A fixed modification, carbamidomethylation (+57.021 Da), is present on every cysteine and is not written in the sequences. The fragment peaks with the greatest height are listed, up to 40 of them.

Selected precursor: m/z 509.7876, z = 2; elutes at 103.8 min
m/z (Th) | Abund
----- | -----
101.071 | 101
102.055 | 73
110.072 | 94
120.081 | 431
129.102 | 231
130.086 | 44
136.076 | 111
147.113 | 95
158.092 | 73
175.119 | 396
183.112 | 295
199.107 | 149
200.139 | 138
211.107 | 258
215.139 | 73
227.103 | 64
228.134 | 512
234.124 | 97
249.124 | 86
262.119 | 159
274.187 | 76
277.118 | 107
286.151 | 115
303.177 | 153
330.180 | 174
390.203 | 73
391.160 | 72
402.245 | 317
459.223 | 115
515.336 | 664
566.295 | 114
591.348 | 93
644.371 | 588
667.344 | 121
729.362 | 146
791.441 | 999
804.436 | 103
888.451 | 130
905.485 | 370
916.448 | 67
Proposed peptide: LNFELVQR (confident, 99%)
Theoretical neutral mass: 1017.5607 Da
Backbone bonds with an ion: 7 of 7
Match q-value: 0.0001
Residues the ladder does not order: none
Peaks accounted for:
  175.119 y1
  303.177 y2
  402.245 y3
  515.336 y4
  644.371 y5
  791.441 y6
  905.485 y7
  228.134 b2
  158.092 y1-NH3
  286.151 y2-NH3
  888.451 y7-NH3
  211.107 b2-NH3
  200.139 a2
  234.124 internal NF-CO
  249.124 internal FE-CO
  262.119 internal NF
  277.118 internal FE
  390.203 internal FEL
  391.160 internal NFE
  101.071 imm. Q
  102.055 imm. E
  120.081 imm. F

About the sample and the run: The digest was prepared with trypsin. Instrument used: Q Exactive.